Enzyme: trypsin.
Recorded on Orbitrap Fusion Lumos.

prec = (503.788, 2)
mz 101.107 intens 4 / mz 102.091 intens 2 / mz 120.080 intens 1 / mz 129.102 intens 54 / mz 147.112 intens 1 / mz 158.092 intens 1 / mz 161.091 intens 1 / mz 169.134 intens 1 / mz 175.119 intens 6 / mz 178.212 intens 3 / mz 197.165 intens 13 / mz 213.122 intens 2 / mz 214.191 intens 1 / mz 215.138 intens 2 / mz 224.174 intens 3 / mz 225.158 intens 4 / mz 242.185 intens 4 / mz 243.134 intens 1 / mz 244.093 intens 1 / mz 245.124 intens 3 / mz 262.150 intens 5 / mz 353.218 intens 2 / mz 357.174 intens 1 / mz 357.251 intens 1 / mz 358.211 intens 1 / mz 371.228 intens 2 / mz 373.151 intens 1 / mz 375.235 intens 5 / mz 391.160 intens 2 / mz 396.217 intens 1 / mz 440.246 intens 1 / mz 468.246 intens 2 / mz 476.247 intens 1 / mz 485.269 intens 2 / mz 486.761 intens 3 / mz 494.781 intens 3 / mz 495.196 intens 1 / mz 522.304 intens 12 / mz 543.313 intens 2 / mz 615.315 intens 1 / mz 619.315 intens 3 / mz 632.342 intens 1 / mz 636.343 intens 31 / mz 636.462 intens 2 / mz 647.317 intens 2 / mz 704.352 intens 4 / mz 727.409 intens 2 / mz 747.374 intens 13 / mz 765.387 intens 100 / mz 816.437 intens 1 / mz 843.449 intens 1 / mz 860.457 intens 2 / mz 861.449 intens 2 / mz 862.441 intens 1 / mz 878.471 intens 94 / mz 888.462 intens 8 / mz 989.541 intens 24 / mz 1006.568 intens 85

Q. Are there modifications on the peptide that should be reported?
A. No, none.

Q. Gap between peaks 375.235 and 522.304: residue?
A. For a gap of 147.069, the match is phenylalanine (F), with residue mass 147.068.

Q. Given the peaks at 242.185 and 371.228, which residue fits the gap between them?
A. The gap comes to 129.043. The residue that fits is glutamate (E), residue mass 129.043.

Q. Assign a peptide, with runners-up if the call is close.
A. KLENFLSR (confidence 0.99)

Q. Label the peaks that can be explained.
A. 765.387 is y6, 878.471 is y7, 1006.568 is precursor, 636.343 is y5, 747.374 is y6-H2O, 522.304 is y4, 175.119 is y1, 375.235 is y3, 262.150 is y2, 101.107 is a1, 225.158 is b2-NH3, 242.185 is b2, 245.124 is y2-NH3, 494.781 is precursor-H2O++, 224.174 is b2-H2O, 619.315 is y5-NH3, 371.228 is b3, 353.218 is b3-H2O, 391.160 is int. ENF, 468.246 is b4-NH3, 215.138 is int. LE-CO, 727.409 is b6-H2O, 485.269 is b4, 861.449 is y7-NH3, 860.457 is y7-H2O, 357.174 is int. LEN, 244.093 is int. EN, 358.211 is y3-NH3, 373.151 is int. ENF-H2O, 158.092 is y1-NH3, 243.134 is int. LE, 615.315 is b5-NH3, 632.342 is b5, 214.191 is a2, 120.080 is Imm-F

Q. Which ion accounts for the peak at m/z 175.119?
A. m/z 175.119 is identified as y1, representing the last residue (R), charge 1+.

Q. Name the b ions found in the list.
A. b2, b3, b4 and b5.